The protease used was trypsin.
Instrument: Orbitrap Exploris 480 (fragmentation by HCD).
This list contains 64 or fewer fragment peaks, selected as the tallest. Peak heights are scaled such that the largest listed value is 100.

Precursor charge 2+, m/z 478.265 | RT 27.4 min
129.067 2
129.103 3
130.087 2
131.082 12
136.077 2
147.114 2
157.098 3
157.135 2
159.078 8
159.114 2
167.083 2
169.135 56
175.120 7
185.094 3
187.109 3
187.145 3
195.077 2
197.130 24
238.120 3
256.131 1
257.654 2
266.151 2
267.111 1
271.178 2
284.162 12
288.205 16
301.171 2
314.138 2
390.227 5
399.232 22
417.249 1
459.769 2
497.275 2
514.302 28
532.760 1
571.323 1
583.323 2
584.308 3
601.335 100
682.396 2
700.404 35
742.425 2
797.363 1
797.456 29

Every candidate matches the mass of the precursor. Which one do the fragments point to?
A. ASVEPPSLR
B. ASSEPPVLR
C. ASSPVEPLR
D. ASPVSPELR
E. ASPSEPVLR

Best fit: D

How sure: 99%
Fragment assignments: 131.082 = a2; 157.098 = internal SP-CO; 159.078 = b2; 159.114 = internal VS-CO; 167.083 = internal SP-H2O; 169.135 = internal PV-CO; 175.120 = y1; 185.094 = internal SP; 187.109 = internal VS; 197.130 = internal PV; 238.120 = b3-H2O; 256.131 = b3; 257.654 = y4^2; 266.151 = internal SPV-H2O; 271.178 = y2-NH3; 284.162 = internal SPV; 288.205 = y2; 301.171 = y5^2; 314.138 = internal SPE; 390.227 = y7-H2O^2; 399.232 = y7^2; 417.249 = y3; 497.275 = y4-NH3; 514.302 = y4; 583.323 = y5-H2O; 584.308 = y5-NH3; 601.335 = y5; 682.396 = y6-H2O; 700.404 = y6; 797.456 = y7